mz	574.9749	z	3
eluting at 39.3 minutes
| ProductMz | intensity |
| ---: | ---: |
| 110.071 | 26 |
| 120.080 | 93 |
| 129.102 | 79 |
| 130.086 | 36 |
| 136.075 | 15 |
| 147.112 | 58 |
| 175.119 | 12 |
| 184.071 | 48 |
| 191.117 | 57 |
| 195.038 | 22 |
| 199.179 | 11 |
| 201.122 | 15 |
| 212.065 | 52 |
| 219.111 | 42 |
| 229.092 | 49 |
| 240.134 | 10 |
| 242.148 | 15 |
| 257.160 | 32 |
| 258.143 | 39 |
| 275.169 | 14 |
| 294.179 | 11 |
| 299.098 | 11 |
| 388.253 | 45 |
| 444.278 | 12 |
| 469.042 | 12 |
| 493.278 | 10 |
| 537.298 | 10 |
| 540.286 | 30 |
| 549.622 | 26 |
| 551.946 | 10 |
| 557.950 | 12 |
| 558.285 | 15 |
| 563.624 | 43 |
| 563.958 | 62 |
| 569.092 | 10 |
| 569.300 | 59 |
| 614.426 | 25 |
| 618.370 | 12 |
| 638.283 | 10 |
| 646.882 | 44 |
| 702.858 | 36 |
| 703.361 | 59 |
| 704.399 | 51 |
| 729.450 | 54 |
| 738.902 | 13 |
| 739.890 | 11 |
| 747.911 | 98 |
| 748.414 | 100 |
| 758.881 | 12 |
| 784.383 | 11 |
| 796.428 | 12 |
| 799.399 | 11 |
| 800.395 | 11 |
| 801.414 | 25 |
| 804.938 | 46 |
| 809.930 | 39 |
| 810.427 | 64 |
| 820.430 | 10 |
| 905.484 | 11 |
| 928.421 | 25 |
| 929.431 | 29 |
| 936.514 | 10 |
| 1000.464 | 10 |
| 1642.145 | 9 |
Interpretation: NNSN[Deamidated]GHQLKDLILQK
Probability: 99%
Modified residues: deamidation on N4 | Calculated monoisotopic mass: 1721.9060 Da | Mass error: -1.8 ppm | Explained intensity: 49% | Backbone bonds with an ion: 10 of 14 | Source protein: E3 ubiquitin-protein ligase UBR4 (UBR4, Q5T4S7) | Location: 4671-4685 | Organism: Homo sapiens | Observed mass: 1721.903 Da
Annotation:
imm. H: 110.071
y1-H2O: 129.102
y1-NH3: 130.086
y1: 147.112
b2-NH3: 212.065
b2: 229.092
y2-H2O: 257.160
y2-NH3: 258.143
y2: 275.169
b3-NH3: 299.098
y3: 388.253
precursor-NH3³⁺: 569.300
y5: 614.426
y10²⁺: 618.370
y11²⁺: 646.882
y12²⁺: 704.399
y6: 729.450
y13-H2O²⁺: 738.902
y13²⁺: 747.911
y13²⁺ 13C: 748.414
y14-NH3²⁺: 796.428
y14²⁺: 804.938

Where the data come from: Sample species: Homo sapiens. Protease used: trypsin. Which fragmentation method? HCD.